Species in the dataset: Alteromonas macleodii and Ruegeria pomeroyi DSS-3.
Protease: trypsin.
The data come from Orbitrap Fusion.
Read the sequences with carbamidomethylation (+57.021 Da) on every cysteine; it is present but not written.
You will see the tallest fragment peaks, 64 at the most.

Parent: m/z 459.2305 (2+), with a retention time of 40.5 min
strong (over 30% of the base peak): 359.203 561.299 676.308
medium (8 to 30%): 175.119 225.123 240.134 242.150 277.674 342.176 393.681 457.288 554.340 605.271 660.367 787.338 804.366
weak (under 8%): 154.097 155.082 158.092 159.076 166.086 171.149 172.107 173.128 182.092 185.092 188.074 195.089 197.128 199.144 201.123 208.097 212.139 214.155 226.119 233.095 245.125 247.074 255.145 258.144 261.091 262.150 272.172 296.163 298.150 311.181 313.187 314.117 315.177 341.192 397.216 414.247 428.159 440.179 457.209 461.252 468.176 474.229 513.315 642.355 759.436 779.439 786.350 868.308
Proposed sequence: IQAMDPSR
Estimated confidence: near certain
Modified residues: none | Molecular formula: C37H64N12O13S | Calculated monoisotopic mass: 916.4437 Da | Precursor mass error: +3.0 ppm | Measured neutral mass: 916.446 Da
Explained peaks: y1-NH3 (158.092), y1 (175.119), internal-PS (185.092), a2 (214.155), b2-NH3 (225.123), b2 (242.150), y2-NH3 (245.125), internal-MD (247.074), y2 (262.150), b3-NH3 (296.163), b3 (313.187), y3-H2O (341.192), y3-NH3 (342.176), y3 (359.203), y7-H2O++ (393.681), y4 (474.229), y5 (605.271), y6 (676.308), y7-H2O (786.350), y7-NH3 (787.338), y7 (804.366)